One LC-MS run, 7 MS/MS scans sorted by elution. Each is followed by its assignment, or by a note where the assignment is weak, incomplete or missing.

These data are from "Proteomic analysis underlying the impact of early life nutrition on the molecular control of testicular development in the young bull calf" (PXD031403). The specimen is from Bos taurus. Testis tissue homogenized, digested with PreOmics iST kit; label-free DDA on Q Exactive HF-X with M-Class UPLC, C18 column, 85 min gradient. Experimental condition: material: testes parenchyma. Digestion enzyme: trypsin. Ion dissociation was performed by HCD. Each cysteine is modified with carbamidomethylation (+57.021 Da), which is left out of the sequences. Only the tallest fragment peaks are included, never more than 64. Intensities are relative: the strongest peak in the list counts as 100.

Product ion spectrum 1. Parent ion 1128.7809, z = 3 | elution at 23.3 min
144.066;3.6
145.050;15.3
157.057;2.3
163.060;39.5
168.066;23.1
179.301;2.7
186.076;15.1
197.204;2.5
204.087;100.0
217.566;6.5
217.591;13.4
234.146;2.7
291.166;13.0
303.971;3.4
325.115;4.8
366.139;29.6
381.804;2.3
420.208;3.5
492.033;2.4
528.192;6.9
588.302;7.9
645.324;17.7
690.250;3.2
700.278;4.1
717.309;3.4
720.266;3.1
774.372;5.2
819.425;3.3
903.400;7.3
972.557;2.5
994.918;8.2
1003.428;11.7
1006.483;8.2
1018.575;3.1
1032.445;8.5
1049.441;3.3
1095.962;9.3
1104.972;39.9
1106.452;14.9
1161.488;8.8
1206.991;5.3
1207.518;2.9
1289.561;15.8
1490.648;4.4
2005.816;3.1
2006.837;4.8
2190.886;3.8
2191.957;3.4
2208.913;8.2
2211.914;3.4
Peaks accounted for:
m/z 234.146: y2 +SK
m/z 291.166: y3 +G
m/z 420.208: y4 +E
m/z 588.302: y6 +PA
m/z 645.324: y7 +G
m/z 774.372: y8 +E
m/z 903.400: y9 +E
m/z 1032.445: y10 +E
m/z 1161.488: y11 +E
m/z 1289.561: y12 +Q
m/z 717.309: b7
m/z 700.278: b7-NH3
m/z 144.066: oxonium HexNAc fragment
m/z 168.066: oxonium HexNAc-2H2O
m/z 186.076: oxonium HexNAc-H2O
m/z 204.087: oxonium HexNAc
m/z 366.139: oxonium HexHexNAc
m/z 528.192: oxonium Hex2HexNAc
m/z 1003.428: Y0^2
m/z 1104.972: Y1^2
m/z 2005.816: Y0
m/z 2208.913: Y1
Sequence: EN(HexNAc2Hex6)GTDTVQEEEEGPAEGSK, 0.90
Formula: C131H210N24O79; Error: +1.6 ppm; Cleavages seen: 10 of 18; Species: Bos taurus; Residues the ladder does not order: E1-V7, P14-A15, S18-K19

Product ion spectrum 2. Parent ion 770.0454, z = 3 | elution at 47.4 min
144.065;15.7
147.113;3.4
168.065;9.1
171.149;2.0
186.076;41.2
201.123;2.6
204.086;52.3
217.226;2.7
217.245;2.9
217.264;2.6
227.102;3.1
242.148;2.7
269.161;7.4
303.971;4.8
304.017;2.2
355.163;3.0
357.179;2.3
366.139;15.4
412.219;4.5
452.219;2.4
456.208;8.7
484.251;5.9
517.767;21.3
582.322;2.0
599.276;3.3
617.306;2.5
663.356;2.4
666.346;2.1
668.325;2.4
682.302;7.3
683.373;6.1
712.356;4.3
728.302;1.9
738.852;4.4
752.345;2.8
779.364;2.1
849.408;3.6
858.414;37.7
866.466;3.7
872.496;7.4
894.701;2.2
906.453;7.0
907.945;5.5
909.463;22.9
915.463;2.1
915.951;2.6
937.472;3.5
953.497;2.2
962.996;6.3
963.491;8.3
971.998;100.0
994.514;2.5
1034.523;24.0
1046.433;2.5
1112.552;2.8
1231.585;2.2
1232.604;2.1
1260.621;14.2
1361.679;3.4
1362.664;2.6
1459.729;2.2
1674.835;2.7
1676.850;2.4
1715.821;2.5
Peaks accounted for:
m/z 269.161: y2 +HL
m/z 484.251: y4 +SQ
m/z 599.276: y5 +D
m/z 712.356: y6 +L
m/z 937.472: y8 +PQ
m/z 1034.523: y9 +P
m/z 517.767: y9^2
m/z 1260.621: y11 +PE
m/z 1361.679: y12 +T
m/z 1715.821: y15 +PEQ
m/z 858.414: y15^2
m/z 907.945: y16^2 +V
m/z 582.322: b5
m/z 683.373: b6 +T
m/z 909.463: b8 +PE
m/z 1459.729: b13
m/z 1674.835: b15 +SQ
m/z 906.453: b16^2 +H
m/z 849.408: y15-H2O^2
m/z 666.346: b6-NH3
m/z 144.065: oxonium HexNAc fragment
m/z 168.065: oxonium HexNAc-2H2O
m/z 186.076: oxonium HexNAc-H2O
m/z 204.086: oxonium HexNAc
m/z 366.139: oxonium HexHexNAc
m/z 971.998: Y0^2
m/z 227.102: int PE
m/z 242.148: int QL
m/z 355.163: int PEQ
m/z 357.179: int QLD
m/z 456.208: int PEQT
m/z 682.302: int PEQTPE
Sequence: KVPEQTPEPPQLDSQHL and O-linked sugar of composition HexNAc1Hex1 (+365.132 Da), position not fixed by the fragments, 0.90

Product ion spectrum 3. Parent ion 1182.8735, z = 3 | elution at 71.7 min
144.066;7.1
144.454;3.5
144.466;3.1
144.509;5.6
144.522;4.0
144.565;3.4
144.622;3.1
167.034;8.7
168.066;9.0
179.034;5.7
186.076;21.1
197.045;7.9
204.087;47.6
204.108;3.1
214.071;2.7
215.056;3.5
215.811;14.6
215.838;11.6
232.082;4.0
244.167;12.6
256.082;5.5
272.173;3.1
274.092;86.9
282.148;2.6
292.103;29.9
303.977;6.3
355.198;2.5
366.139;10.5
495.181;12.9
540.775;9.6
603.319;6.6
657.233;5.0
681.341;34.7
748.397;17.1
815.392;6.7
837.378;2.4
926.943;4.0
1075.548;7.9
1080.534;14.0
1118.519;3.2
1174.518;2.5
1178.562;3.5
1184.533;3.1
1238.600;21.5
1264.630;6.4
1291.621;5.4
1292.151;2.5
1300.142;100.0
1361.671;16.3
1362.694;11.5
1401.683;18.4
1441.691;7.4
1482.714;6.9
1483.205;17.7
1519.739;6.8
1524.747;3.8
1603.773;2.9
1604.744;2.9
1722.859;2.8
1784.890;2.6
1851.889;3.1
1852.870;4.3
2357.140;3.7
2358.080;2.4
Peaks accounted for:
m/z 244.167: y2 +PK
m/z 603.319: y5 +VME
m/z 815.392: y7 +PD
m/z 1080.534: y10 +PPA
m/z 540.775: y10^2
m/z 1264.630: y12 +PS
m/z 1361.671: y13 +P
m/z 681.341: y13^2
m/z 1524.747: y14 +Y
m/z 1851.889: y17 +PTE
m/z 204.108: b3^2 +YRS
m/z 748.397: b6 +EVL
m/z 1075.548: b9 +PTE
m/z 1238.600: b10 +Y
m/z 1519.739: b13 +PPS
m/z 1784.890: b16 +PPA
m/z 1178.562: b21^2
m/z 355.198: y3-H2O
m/z 144.066: oxonium HexNAc fragment
m/z 168.066: oxonium HexNAc-2H2O
m/z 186.076: oxonium HexNAc-H2O
m/z 204.087: oxonium HexNAc
m/z 274.092: oxonium NeuAc-H2O
m/z 292.103: oxonium NeuAc
m/z 366.139: oxonium HexHexNAc
m/z 657.233: oxonium HexHexNAcNeuAc
m/z 1300.142: Y0^2
m/z 1401.683: Y1^2
m/z 282.148: int PPS
Sequence: YRSEVLPTEYPPSPPAPDVMEPK plus O-linked sugar of composition HexNAc1Hex1NeuAc2 (+947.323 Da), site not determined, 0.90

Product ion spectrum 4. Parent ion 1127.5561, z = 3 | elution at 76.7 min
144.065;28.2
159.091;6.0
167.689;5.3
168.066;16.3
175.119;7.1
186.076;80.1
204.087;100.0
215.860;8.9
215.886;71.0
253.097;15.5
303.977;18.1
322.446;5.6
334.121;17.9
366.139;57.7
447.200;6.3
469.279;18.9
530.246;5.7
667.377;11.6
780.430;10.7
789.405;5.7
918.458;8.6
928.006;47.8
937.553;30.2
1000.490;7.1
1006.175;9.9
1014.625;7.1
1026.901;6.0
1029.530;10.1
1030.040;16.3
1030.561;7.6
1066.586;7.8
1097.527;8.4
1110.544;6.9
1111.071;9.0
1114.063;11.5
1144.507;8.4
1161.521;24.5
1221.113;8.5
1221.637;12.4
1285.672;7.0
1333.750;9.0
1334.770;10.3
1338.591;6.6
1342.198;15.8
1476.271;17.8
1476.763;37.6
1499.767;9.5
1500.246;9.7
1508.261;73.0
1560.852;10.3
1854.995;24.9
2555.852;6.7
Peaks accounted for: none made
Sequence: no peptide assigned

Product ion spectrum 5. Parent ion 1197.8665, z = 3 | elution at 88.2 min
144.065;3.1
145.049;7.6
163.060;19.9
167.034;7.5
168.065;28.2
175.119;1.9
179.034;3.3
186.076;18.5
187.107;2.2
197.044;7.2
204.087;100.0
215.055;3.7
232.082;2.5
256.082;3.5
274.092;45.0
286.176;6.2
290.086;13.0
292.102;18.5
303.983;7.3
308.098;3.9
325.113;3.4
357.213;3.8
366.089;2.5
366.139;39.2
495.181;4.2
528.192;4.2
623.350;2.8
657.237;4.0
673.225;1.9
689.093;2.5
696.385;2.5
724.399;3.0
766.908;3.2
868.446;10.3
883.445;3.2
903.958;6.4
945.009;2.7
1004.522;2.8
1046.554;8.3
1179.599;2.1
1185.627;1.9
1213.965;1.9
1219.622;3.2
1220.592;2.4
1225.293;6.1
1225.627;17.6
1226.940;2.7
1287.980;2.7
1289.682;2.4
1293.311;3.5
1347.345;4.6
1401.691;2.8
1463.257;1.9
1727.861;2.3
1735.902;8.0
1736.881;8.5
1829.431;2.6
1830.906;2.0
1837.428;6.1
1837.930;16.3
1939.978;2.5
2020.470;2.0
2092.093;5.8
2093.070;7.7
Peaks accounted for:
m/z 175.119: y1 +R
m/z 623.350: y5
m/z 724.399: y6 +T
m/z 766.908: y15^2
m/z 187.107: b2 +SV
m/z 286.176: b3 +V
m/z 357.213: b4 +A
m/z 144.065: oxonium HexNAc fragment
m/z 168.065: oxonium HexNAc-2H2O
m/z 186.076: oxonium HexNAc-H2O
m/z 204.087: oxonium HexNAc
m/z 366.139: oxonium HexHexNAc
m/z 528.192: oxonium Hex2HexNAc
m/z 945.009: Y0^2
m/z 1046.554: Y1^2
m/z 2092.093: Y1
Sequence: SVVAPAADGGLNLTSTFLR carrying about 1703 Da of N-glycan of unsettled composition, 0.90

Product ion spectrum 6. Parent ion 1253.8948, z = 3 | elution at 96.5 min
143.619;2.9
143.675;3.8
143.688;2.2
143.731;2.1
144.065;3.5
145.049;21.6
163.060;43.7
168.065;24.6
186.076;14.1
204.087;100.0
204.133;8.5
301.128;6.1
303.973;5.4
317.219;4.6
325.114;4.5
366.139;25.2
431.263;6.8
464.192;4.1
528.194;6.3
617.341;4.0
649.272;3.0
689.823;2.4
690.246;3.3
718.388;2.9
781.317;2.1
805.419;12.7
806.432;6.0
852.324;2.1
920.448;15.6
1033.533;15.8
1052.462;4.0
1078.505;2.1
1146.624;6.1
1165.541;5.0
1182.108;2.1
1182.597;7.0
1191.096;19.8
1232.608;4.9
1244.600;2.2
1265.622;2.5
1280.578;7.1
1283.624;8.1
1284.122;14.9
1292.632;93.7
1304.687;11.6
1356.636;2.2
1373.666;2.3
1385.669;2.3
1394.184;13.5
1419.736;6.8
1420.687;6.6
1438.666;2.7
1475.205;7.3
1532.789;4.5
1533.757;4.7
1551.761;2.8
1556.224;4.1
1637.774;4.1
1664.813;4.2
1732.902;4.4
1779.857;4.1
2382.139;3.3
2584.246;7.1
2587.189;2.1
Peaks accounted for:
m/z 204.133: y2 +GK
m/z 317.219: y3 +L
m/z 431.263: y4 +N
m/z 617.341: y5 +W
m/z 718.388: y6 +T
m/z 805.419: y7 +S
m/z 920.448: y8 +D
m/z 1033.533: y9 +L
m/z 1146.624: y10 +L
m/z 1304.687: y12 +GT
m/z 1532.789: y14 +LD
m/z 1732.902: y16 +SL
m/z 301.128: b2 +YH
m/z 464.192: b3 +Y
m/z 649.272: b5 +NA
m/z 144.065: oxonium HexNAc fragment
m/z 168.065: oxonium HexNAc-2H2O
m/z 186.076: oxonium HexNAc-H2O
m/z 204.087: oxonium HexNAc
m/z 366.139: oxonium HexHexNAc
m/z 528.194: oxonium Hex2HexNAc
m/z 1191.096: Y0^2
m/z 1292.632: Y1^2
m/z 1394.184: Y2^2
m/z 1475.205: Y3^2
m/z 1556.224: Y4^2
m/z 2584.246: Y1
Sequence: YHYN(HexNAc2Hex6)ASLLDGTLLDSTWNLGK, 0.90
Formula: C160H247N29O74; Error: +4.5 ppm; Cleavages seen: 14 of 20; Species: Bos taurus; Residues the ladder does not order: Y1-H2, N4-A5, S6-L7, L8-D9, G10-T11, G20-K21

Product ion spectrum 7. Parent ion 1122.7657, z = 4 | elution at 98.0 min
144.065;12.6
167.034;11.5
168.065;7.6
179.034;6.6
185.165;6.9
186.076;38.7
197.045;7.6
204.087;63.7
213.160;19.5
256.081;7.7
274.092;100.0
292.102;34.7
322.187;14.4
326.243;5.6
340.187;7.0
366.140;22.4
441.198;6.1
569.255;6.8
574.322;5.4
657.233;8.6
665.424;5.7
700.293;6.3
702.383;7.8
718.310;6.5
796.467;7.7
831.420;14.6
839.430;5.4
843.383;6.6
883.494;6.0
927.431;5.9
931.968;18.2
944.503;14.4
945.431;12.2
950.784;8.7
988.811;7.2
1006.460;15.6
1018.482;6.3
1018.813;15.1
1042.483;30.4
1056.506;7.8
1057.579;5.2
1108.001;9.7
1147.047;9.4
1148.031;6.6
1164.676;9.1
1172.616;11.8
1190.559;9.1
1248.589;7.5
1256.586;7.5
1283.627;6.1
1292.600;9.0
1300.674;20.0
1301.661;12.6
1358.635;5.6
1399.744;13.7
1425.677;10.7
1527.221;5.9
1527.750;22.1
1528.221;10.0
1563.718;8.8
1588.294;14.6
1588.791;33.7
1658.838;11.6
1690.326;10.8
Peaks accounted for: none made
Sequence: no confident match